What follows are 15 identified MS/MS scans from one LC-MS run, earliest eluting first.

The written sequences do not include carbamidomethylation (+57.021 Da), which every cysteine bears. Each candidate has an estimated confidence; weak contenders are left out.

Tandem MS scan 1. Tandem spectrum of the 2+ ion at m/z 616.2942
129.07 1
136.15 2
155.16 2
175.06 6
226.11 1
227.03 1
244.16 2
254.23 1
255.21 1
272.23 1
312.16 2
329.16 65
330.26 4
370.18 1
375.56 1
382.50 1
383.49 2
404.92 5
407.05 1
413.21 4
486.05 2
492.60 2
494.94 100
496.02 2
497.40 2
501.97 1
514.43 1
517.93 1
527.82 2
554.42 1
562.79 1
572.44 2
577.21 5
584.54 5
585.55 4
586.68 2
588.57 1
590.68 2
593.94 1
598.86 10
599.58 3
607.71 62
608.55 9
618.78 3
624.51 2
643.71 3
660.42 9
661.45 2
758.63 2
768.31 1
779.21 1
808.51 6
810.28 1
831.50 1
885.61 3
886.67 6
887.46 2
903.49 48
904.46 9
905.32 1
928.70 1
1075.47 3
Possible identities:
  QDYPRQDGPR (prob. 0.99)
Annotation: 136.15 imm(Y) | 175.06 y1+ | 244.16 b2+ | 329.16 y3+ | 413.21 y7++ | 494.94 y8++ | 607.71 precursor-H2O++ | 660.42 b5+ | 661.45 b5+ M+1 | 808.51 y7-NH3+ | 903.49 b7+ | 904.46 b7+ M+1

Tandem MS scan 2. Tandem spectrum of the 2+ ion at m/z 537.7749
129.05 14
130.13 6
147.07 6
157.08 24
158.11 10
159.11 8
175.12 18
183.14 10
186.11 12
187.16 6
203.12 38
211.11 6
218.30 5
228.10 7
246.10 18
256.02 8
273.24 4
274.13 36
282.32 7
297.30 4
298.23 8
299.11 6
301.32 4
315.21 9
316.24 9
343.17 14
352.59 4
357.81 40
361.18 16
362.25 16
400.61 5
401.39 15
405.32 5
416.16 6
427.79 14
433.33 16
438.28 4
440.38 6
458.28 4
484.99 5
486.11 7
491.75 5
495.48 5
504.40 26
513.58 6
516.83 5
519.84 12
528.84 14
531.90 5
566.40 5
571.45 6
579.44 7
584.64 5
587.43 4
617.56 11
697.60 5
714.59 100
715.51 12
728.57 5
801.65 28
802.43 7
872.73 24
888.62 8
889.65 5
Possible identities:
  SDASPLAASQK (prob. 0.99)
Annotation: 147.07 y1+ | 175.12 a2+ | 203.12 b2+ | 246.10 a3+ | 256.02 b3-H2O+ | 274.13 b3+ | 343.17 b4-H2O+ | 357.81 y7++ | 361.18 b4+ | 362.25 y3+ | 401.39 y8++ | 433.33 y4+ | 440.38 b5-H2O+ | 458.28 b5+ | 504.40 y5+ | 528.84 precursor-H2O++ | 571.45 b6+ | 617.56 y6+ | 714.59 y7+ | 715.51 y7+ M+1 | 801.65 y8+ | 872.73 y9+

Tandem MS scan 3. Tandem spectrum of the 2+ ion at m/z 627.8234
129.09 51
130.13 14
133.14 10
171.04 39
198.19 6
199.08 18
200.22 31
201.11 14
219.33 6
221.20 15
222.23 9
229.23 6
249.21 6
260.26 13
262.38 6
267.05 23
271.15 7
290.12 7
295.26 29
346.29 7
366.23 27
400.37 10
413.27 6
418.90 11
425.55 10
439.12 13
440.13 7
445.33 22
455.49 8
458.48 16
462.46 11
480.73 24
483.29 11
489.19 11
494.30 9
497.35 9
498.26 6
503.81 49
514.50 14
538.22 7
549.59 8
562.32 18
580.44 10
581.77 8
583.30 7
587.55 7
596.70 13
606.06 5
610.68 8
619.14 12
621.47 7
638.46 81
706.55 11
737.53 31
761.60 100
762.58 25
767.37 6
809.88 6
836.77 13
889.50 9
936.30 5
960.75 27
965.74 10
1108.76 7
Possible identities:
  MYAKPDSTTLK (prob. 0.99)
Organism: Methylorubrum extorquens
Annotation: 129.09 y1-H2O+ | 260.26 y2+ | 295.26 b2+ | 366.23 b3+ | 445.33 y8++ or y4-NH3+ | 462.46 y4+ | 494.30 b4+ | 549.59 y5+ | 619.14 precursor-H2O++ | 706.55 b6+ | 761.60 y7+ | 762.58 y7+ M+1 | 889.50 y8+ | 960.75 y9+ | 1108.76 b10+

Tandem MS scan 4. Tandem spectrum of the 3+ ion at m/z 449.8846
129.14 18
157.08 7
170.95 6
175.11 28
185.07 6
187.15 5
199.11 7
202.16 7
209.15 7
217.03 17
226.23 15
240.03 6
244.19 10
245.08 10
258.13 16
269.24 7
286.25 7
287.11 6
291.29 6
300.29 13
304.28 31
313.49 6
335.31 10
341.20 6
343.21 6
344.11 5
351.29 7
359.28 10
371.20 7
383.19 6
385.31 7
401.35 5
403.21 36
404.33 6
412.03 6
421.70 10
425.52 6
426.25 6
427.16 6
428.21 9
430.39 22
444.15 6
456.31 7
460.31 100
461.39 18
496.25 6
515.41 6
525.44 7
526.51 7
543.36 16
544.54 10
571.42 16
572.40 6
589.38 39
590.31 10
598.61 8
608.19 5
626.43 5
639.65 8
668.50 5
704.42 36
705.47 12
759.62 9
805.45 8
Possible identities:
  DKDALTDEGVER (prob. 0.99)
Organism: Methylorubrum extorquens
Annotation: 175.11 y1+ | 226.23 b2-H2O+ | 244.19 b2+ | 286.25 y2-H2O+ | 304.28 y2+ | 341.20 b3-H2O+ | 359.28 b3+ | 385.31 y3-H2O+ | 403.21 y3+ or y7++ | 430.39 b4+ | 460.31 y4+ | 461.39 y4+ M+1 | 525.44 b5-H2O+ | 543.36 b5+ | 571.42 y5-H2O+ | 589.38 y5+ | 590.31 y5+ M+1 | 626.43 b6-H2O+ | 704.42 y6+ | 705.47 y6+ M+1 | 805.45 y7+

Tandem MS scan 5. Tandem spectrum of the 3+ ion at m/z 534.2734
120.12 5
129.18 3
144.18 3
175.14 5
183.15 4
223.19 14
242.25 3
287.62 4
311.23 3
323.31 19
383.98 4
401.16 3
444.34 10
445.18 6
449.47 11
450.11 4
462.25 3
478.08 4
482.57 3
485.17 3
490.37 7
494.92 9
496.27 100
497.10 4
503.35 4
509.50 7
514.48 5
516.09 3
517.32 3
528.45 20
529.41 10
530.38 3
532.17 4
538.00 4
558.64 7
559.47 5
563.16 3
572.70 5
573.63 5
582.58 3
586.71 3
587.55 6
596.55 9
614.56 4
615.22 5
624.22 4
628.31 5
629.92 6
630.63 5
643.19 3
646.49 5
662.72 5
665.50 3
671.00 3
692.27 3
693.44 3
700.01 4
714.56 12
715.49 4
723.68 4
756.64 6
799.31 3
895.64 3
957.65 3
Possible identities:
  DARIEELEAENRR (prob. 0.99)
Annotation: 175.14 y1+ | 223.19 y3++ | 323.31 y5++ | 444.34 y7++ | 496.27 y12+++ | 528.45 precursor-H2O+++ | 629.92 y10++

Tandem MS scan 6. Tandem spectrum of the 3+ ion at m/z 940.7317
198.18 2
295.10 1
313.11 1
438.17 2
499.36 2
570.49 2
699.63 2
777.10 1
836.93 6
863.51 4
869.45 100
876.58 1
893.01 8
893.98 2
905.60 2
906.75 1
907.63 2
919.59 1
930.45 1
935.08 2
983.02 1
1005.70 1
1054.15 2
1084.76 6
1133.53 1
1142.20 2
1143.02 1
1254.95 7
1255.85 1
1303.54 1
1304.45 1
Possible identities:
  GSAPPQDGEEGDEEEGAEAEHEAPQVR (prob. 0.90)
Organism: Methylorubrum extorquens
Annotation: 499.36 y4+ | 836.93 y23+++ | 869.45 y24+++ | 893.01 b18++ or y25+++ | 1084.76 y20++ | 1142.20 y21++ | 1254.95 y23++

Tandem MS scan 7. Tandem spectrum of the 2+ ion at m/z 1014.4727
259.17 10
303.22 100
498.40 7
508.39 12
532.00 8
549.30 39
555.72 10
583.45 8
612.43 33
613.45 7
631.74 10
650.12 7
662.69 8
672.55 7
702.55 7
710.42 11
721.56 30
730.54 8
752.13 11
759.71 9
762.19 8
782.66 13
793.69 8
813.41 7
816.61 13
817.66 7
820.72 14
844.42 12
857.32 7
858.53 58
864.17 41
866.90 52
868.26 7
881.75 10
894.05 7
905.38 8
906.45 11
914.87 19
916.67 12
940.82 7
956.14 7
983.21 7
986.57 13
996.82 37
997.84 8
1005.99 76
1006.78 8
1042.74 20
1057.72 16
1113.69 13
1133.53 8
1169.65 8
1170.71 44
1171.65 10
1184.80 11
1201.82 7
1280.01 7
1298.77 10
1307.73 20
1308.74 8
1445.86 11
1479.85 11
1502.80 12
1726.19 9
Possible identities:
  SLTSHGFNAAALHGDMDQR (prob. 0.99)
Annotation: 303.22 y2+ | 498.40 a5+ | 508.39 b5-H2O+ | 549.30 y4+ | 583.45 b6+ | 650.12 y12++ | 702.55 a7+ | 721.56 y6+ | 730.54 b7+ | 752.13 y14++ | 816.61 a8+ | 820.72 y15++ | 844.42 b8+ | 858.53 y7+ | 864.17 y16++ | 914.87 y17++ | 986.57 b10+ | 1042.74 y9+ | 1057.72 b11+ | 1113.69 y10+ | 1170.71 b12+ | 1171.65 b12+ M+1 | 1184.80 y11+ | 1298.77 y12+ | 1307.73 b13+ | 1308.74 b13+ M+1 | 1445.86 y13+ | 1479.85 b15+ | 1502.80 y14+

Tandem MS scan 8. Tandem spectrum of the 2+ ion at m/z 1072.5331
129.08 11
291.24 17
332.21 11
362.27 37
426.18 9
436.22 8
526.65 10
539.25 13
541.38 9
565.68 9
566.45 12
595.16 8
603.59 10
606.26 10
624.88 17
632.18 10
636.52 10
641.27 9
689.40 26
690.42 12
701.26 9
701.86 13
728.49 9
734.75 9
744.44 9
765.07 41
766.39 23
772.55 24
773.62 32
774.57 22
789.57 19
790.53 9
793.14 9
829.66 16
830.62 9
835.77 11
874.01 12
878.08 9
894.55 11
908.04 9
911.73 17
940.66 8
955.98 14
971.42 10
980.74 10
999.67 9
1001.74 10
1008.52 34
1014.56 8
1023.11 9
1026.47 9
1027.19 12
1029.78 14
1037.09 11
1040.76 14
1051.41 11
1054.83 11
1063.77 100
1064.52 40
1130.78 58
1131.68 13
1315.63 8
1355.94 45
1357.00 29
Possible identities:
  AAGNCWEPKPGFPEKIAGSK (prob. 0.99)
Annotation: 291.24 y3+ | 362.27 y4+ | 603.59 y6+ | 772.55 b7-NH3+ | 789.57 b7+ | 790.53 b7+ M+1 | 829.66 y8+ | 830.62 y8+ M+1 | 1001.74 y18++ | 1014.56 b9+ | 1037.09 y19++ | 1063.77 precursor-H2O++ | 1130.78 y11+ | 1131.68 y11+ M+1 | 1315.63 b12+ | 1355.94 y13+ | 1357.00 y13+ M+1

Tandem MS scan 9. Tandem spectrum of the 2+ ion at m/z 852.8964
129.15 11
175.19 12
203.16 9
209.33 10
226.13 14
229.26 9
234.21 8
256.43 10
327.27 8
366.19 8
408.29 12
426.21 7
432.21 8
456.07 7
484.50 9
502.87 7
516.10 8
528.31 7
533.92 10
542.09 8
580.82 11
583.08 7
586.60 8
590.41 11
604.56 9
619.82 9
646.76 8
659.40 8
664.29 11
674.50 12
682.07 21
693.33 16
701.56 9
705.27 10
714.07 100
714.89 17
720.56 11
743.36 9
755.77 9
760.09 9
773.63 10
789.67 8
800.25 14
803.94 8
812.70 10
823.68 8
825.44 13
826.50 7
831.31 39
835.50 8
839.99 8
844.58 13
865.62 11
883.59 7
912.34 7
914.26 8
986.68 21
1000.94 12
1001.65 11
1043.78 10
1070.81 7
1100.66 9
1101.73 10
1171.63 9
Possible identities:
  FMPSAAGGGPPDM(ox)NAIR (prob. 0.90)
Annotation: 175.19 y1+ | 516.10 b5-H2O+ | 586.60 y12++ | 714.07 y15++ | 912.34 y8-NH3+ | 986.68 y9+ | 1043.78 y10+ | 1100.66 y11+ | 1171.63 y12+

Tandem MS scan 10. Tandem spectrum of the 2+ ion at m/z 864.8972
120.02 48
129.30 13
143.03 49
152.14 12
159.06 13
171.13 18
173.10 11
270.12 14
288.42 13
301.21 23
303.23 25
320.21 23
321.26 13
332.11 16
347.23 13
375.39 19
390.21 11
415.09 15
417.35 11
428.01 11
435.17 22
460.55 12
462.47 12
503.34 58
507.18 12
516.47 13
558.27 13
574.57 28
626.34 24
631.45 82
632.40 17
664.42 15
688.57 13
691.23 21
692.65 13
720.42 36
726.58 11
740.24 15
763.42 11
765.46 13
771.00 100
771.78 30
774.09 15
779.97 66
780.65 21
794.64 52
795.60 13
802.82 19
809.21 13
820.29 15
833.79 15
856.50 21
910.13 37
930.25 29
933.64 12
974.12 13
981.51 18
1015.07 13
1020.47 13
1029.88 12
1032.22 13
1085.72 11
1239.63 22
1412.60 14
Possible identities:
  AVFGDDSQDYGASLQR (prob. 0.99)
Annotation: 120.02 imm(F) | 171.13 b2+ | 303.23 y2+ | 347.23 a4+ | 375.39 b4+ | 503.34 y4+ | 631.45 y6+ | 632.40 y6+ M+1 | 664.42 a7+ | 771.00 y14-H2O++ | 779.97 y14++ | 794.64 y7+ | 795.60 y7+ M+1 | 1239.63 y11+

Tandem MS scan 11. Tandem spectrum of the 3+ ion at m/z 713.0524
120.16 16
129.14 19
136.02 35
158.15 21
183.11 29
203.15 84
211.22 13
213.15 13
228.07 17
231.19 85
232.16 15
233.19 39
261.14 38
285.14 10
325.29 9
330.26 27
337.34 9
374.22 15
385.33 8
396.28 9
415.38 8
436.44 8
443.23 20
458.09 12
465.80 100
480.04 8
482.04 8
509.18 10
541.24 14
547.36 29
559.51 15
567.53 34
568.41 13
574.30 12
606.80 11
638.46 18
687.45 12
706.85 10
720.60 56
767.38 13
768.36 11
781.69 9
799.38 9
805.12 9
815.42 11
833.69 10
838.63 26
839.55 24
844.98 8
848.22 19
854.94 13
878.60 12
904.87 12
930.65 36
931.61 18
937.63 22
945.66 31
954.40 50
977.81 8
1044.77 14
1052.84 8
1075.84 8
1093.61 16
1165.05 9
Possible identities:
  MVVLSTDKAVYPINAMGLSK (prob. 0.90)
Organism: Methylorubrum extorquens
Annotation: 129.14 y1-H2O+ | 136.02 imm(Y) | 203.15 a2+ | 213.15 b2-H2O+ | 231.19 b2+ | 330.26 b3+ | 415.38 a4+ | 443.23 b4+ | 465.80 y9++ | 547.36 y10++ | 720.60 y7+ | 815.42 y8-H2O+ | 833.69 y8+ | 848.22 y16++ | 904.87 y17++ | 930.65 y9+ | 931.61 y9+ M+1 | 945.66 b9+ | 954.40 y18++ | 1044.77 b10+ | 1093.61 y10+

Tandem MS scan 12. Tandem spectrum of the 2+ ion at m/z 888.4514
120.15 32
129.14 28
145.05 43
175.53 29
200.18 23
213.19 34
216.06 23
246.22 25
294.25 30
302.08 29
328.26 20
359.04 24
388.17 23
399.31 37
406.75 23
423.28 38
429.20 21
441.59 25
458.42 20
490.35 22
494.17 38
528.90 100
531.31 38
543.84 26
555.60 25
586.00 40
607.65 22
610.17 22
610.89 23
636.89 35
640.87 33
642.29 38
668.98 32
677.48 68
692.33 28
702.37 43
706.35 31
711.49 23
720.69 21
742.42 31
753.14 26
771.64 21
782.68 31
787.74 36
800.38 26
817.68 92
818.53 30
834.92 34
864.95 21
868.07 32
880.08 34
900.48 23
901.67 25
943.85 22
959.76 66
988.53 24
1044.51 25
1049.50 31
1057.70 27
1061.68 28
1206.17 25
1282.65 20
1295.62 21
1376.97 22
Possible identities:
  MIREGDDPAALLAEFK (prob. 0.90)
Organism: Methylorubrum extorquens
Annotation: 120.15 imm(F) | 129.14 y1-H2O+ | 294.25 y2+ | 423.28 y3+ | 494.17 y4+ | 528.90 b10++ or y10-H2O++ | 677.48 b13++ | 702.37 b6+ | 720.69 y6+ | 800.38 b7-NH3+ | 959.76 y9+ | 1057.70 y10-NH3+ | 1282.65 b12+

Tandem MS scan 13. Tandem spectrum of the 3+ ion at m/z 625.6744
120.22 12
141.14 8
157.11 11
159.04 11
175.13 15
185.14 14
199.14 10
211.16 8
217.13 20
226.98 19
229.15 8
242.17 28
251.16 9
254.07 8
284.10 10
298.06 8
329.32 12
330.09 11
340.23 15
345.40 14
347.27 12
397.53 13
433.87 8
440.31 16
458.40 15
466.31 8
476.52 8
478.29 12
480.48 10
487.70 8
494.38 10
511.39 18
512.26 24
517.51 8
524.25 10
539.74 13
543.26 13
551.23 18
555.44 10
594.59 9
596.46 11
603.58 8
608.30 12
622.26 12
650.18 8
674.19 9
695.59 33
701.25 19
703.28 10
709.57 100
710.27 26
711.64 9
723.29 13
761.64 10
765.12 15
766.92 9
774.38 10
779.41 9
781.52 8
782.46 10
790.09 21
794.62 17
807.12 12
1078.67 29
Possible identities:
  TDLQPEIGNLVALAAGHR (prob. 0.99)
Annotation: 175.13 y1+ | 199.14 b2-H2O+ | 217.13 b2+ | 440.31 y4+ | 458.40 b4+ | 494.38 y5-NH3+ | 511.39 y5+ or y10++ | 555.44 b5+ | 596.46 y12++ | 674.19 b13-H2O++ | 695.59 y7+ | 709.57 y14++ | 779.41 b7-H2O+ | 782.46 b16++ | 794.62 y8+ | 1078.67 y11+

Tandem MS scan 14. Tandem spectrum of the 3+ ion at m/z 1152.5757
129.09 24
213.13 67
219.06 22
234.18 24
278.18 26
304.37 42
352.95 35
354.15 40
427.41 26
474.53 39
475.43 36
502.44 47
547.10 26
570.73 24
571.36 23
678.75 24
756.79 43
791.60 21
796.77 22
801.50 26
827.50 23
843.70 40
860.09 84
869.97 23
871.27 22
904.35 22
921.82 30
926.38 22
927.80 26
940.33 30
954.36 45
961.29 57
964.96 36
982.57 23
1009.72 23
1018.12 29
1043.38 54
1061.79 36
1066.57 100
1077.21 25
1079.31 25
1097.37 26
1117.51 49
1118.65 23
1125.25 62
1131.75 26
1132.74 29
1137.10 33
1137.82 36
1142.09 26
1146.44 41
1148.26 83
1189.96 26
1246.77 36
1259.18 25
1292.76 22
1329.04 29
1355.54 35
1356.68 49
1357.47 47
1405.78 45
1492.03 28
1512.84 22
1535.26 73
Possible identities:
  LFKIEDLQGSWDEIQKANFDNGGLFDQLSK (prob. 0.90)
Annotation: 129.09 y1-H2O+ | 234.18 y2+ | 502.44 b4+ | 827.50 y15++ | 904.35 y24+++ | 1131.75 b10+ | 1189.96 b20++ | 1246.77 b21++ | 1355.54 y24++

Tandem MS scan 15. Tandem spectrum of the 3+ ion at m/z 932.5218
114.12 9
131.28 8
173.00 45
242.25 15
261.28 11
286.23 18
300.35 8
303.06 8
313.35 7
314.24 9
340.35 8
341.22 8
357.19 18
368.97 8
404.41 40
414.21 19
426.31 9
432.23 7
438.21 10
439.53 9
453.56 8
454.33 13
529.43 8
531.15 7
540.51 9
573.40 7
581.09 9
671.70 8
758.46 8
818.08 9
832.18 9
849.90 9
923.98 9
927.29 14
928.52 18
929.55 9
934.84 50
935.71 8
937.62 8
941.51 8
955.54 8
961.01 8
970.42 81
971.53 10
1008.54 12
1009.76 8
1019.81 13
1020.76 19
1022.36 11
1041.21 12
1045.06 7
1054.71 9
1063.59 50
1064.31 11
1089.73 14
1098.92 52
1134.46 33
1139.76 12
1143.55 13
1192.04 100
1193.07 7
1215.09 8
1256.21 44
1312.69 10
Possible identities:
  TALQDAASVAGLLVTTEALIAERPKEK (prob. 0.90)
Organism: Methylorubrum extorquens
Annotation: 173.00 b2+ | 286.23 b3+ | 404.41 y3+ | 414.21 b4+ | 529.43 b5+ | 758.46 b8+ | 849.90 y15++ | 928.52 b10+ | 929.55 b10+ M+1 | 934.84 y17++ | 1019.81 y19++ | 1063.59 y20++ | 1089.73 y21-H2O++ | 1098.92 y21++ | 1134.46 y22++ | 1192.04 y23++ | 1312.69 y25++

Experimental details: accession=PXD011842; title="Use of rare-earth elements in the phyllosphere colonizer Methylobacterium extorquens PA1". Sample: Methylorubrum extorquens PA1. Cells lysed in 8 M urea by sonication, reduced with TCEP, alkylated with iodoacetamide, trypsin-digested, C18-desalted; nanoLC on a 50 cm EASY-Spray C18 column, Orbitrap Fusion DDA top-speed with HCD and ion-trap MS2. Proteins were proteolysed with trypsin. The fragmentation method was HCD, and the measurements were made on Orbitrap Fusion. The fragment scans are low resolution (about ±0.5 m/z).